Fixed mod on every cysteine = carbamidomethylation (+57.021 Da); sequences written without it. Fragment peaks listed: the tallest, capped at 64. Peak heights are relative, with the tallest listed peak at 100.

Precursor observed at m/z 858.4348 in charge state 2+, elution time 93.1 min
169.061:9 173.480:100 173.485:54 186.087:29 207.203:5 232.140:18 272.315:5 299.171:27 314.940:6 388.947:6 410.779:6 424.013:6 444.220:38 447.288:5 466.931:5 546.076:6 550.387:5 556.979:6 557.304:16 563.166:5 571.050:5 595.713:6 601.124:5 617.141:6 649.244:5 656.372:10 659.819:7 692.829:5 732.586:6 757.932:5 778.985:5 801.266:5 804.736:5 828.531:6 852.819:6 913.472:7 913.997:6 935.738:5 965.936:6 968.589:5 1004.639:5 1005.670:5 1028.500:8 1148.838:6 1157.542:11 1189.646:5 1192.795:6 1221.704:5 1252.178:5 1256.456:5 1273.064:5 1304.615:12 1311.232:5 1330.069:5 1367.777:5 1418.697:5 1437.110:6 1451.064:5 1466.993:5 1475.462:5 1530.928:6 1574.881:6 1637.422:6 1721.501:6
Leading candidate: GQILFEDEQVLPDGR, probability 0.99
PTMs: none; Molecular formula: C75H118N20O26; Calculated monoisotopic mass: 1714.8526 Da; Mass error: +1.4 ppm; Share of listed intensity explained: 30%; Organism: Chlamydomonas reinhardtii; Measured neutral mass: 1714.855 Da; Stretches of unproven order: G1-Q2, E8-Q9, P12-D13, G14-R15
Peak assignments:
| m/z | ion |
|---|---|
| 444.220 | y4 |
| 186.087 | b2 |
| 299.171 | b3 |
| 232.140 | y2 |
| 557.304 | y5 |
| 1304.615 | y11 |
| 1157.542 | y10 |
| 656.372 | y6 |
| 169.061 | b2-NH3 |
| 1028.500 | y9 |
| 913.472 | y8 |

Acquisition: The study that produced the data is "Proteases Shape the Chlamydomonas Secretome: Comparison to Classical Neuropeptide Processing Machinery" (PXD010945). The sample under study is from Chlamydomonas reinhardtii. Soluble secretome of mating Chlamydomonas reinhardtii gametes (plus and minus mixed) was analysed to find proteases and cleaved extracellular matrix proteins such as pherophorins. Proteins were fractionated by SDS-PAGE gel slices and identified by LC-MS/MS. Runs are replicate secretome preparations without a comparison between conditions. Conditions of this sample: material: soluble secretome of mating gametes; extract: SDS-PAGE gel slice, tryptic digest. The digest was prepared with trypsin. Note that the data were acquired on Orbitrap Fusion with HCD fragmentation.